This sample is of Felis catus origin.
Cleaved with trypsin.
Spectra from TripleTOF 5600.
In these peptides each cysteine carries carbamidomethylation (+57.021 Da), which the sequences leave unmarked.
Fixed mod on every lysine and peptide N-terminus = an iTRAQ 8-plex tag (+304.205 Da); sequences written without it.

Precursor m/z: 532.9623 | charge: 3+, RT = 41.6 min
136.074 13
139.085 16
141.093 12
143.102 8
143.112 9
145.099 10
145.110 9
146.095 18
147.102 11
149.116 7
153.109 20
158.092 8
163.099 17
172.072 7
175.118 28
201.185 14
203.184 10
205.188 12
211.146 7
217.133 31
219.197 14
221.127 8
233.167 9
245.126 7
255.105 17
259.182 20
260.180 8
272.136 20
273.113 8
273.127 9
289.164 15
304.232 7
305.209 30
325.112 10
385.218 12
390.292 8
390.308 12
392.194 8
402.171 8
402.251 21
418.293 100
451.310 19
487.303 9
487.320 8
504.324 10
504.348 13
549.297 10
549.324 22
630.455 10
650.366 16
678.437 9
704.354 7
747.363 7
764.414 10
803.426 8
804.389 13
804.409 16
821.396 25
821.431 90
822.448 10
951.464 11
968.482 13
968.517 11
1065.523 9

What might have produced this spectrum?
LNPFGNTFLNR, probability 0.99

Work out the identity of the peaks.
{"y1": 175.12, "y2": 289.16, "y3": 402.25, "y4": 549.32, "y5": 650.37, "y6": 764.41, "y7": 821.43, "y8": 968.48, "b1": 418.29, "y1-NH3": 158.09, "y2-NH3": 272.14, "y3-NH3": 385.22, "y7-H2O": 803.43, "y7-NH3": 804.41, "y8-NH3": 951.46, "a1": 390.31, "a2": 504.35, "internal GN": 172.07}

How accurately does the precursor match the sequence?
That is an error of -4.8 ppm, since the calculated m/z is 532.9648.

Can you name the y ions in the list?
y1, y2, y3, y4, y5, y6, y7 and y8.

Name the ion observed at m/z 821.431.
m/z 821.431 is y7: the last 7 residues (GNTFLNR), charge 1+.

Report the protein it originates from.
EH domain containing 2 (EHD2, A0ABI8ACV1), residues 125 to 135.